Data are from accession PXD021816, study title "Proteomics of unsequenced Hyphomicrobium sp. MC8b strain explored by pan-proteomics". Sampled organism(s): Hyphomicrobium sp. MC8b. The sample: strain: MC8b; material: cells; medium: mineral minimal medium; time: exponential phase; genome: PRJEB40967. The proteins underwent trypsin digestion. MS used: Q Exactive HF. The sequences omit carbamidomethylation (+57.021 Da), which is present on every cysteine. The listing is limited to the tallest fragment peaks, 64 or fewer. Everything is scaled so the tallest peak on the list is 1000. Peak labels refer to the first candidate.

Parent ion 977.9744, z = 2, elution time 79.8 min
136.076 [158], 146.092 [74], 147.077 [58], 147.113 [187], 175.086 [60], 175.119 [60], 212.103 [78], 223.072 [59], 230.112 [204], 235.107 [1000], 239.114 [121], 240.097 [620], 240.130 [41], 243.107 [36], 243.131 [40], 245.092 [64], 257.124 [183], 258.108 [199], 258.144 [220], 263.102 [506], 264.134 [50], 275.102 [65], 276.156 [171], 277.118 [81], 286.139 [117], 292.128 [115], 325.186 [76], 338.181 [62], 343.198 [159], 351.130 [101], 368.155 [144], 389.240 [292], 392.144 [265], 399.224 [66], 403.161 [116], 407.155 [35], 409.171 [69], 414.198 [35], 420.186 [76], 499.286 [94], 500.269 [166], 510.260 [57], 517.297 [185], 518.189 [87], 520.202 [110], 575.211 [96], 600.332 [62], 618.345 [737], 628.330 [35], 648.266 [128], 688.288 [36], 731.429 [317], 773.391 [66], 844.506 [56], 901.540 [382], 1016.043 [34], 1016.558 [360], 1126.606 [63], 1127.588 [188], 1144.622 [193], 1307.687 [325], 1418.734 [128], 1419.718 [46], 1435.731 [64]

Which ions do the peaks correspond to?
147.113: y1 +K; 276.156: y2 +E; 389.240: y3 +L; 517.297: y4 +Q; 618.345: y5 +T; 731.429: y6 +I; 844.506: y7 +L; 901.540: y8 +G; 1016.558: y9 +D; 1144.622: y10 +Q; 1307.687: y11 +Y; 1435.731: y12 +Q; 263.102: b2 +DF; 392.144: b3 +E; 520.202: b4 +Q; 648.266: b5 +Q; 258.144: y2-H2O; 499.286: y4-H2O; 500.269: y4-NH3; 600.332: y5-H2O; 1126.606: y10-H2O; 1127.588: y10-NH3; 1418.734: y12-NH3; 773.391: y13-H2O 2+; 245.092: b2-H2O; 235.107: a2; 212.103: int. TQ-H2O; 230.112: int. TQ; 240.097: int. EQ-H2O; 257.124: int. QQ; 258.108: int. EQ; 264.134: int. QY-CO; 277.118: int. FE; 286.139: int. DGL; 292.128: int. QY; 325.186: int. ITQ-H2O; 343.198: int. ITQ; 399.224: int. DGLI; 407.155: int. YQD; 414.198: int. QDGL; 420.186: int. QQY; 136.076: immonium Y

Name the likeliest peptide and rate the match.
DFEQQYQDGLITQLEK
Reliability: 99%

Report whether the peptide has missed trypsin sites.
Count: 0.

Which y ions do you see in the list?
y1, y2, y3, y4, y5, y6, y7, y8, y9, y10, y11 and y12.

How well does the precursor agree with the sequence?
That is an error of +1.2 ppm, since the calculated m/z is 977.9733.